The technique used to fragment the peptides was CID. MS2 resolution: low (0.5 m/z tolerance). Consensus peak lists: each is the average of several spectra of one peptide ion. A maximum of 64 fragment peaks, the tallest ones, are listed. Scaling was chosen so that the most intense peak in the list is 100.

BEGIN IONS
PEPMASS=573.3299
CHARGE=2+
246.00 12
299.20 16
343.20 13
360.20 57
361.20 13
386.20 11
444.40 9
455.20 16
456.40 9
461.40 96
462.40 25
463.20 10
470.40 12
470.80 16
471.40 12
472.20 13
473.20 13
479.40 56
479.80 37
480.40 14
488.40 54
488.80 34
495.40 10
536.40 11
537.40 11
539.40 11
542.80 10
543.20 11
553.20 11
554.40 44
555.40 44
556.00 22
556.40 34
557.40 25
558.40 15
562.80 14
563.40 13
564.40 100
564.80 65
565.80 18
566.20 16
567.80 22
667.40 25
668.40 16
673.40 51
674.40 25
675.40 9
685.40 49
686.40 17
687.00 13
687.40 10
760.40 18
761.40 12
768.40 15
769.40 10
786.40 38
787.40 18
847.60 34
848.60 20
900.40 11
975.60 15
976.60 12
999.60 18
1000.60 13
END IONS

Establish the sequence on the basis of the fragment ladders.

The uncharged mass of the precursor at m/z 573.3299 (2+) is 1144.645 Da.

y series, reading in from the C-terminus, initial value water plus a proton (19.018):
y ion 360.20: +341.18 = an unresolved gap
y ion 461.40: +101.20 = T
y ion 673.40: +212.00 = possibly D + P, or L/I + V (order not shown)
y ion 760.40: +87.00 = S
y ion 847.60: +87.20 = S
y ion 975.60: +128.00 = K/Q
From the last y ion up to MH+: 170.05 = possibly A + V, or G + L/I (order not shown)

b ions read from the N-terminal end; the starting point is a proton (1.007):
b ion 299.20: +298.19 = an unresolved gap
b ion 386.20: +87.00 = S
b ion 473.20: +87.00 = S
b ion 685.40: +212.20 = possibly D + P, or L/I + V (order not shown)
b ion 786.40: +101.00 = T
b ion 900.40: +114.00 = N
b ion 999.60: +99.20 = V
Gap from the last b ion to MH+ - H2O: 128.04 = K/Q

These steps get as far as (170.05 Da)(K/Q)SS(212.20 Da)TNV(K/Q), leaving the gaps open.

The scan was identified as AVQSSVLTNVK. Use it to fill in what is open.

170.05: AV, 170.106 by calculation
212.20: VL, 212.152 by calculation
Whole peptide: calculated 1144.645 Da, measured 1144.645.

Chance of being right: 0.99
Fragment assignments:
360.20,y3
461.40,y4
673.40,y6
760.40,y7
847.60,y8
975.60,y9
488.40,y9^2
299.20,b3
386.20,b4
473.20,b5
685.40,b7
786.40,b8
900.40,b9
999.60,b10
343.20,y3-NH3
455.20,b5-H2O
667.40,b7-H2O
768.40,b8-H2O
564.40,precursor-H2O^2
361.20,y3 M+1
462.40,y4 M+1
674.40,y6 M+1
686.40,b7 M+1
787.40,b8 M+1
848.60,y8 M+1
976.60,y9 M+1
1000.60,b10 M+1